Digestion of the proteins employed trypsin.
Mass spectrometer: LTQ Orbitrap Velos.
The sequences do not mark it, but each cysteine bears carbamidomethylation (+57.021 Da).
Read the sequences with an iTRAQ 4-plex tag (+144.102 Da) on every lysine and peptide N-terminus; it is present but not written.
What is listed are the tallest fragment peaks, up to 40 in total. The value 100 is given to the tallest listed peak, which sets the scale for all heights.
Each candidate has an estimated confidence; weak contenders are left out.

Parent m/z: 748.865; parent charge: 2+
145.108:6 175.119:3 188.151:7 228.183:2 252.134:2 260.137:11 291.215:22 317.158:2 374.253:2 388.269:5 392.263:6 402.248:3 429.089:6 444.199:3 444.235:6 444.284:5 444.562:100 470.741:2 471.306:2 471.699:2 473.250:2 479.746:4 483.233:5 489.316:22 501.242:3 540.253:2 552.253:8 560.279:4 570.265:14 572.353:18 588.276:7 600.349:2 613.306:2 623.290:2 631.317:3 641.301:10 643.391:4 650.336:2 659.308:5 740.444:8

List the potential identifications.
1. DGPSSAPAT[Phospho]PTK (prob. 0.99)

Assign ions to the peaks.
- tag ion, 145.11
- b1, 260.14
- y1, 291.22
- b2, 317.16
- y2-H2O, 374.25
- y2, 392.26
- y3-H2O, 471.31
- a4, 473.25
- b4-H2O, 483.23
- y3, 489.32
- b4, 501.24
- a5, 560.28
- b5-H2O, 570.27
- y4-H3PO4, 572.35
- b5, 588.28
- a6, 631.32
- b6-H2O, 641.30
- y5-H3PO4, 643.39
- b6, 659.31
- y6-H3PO4, 740.44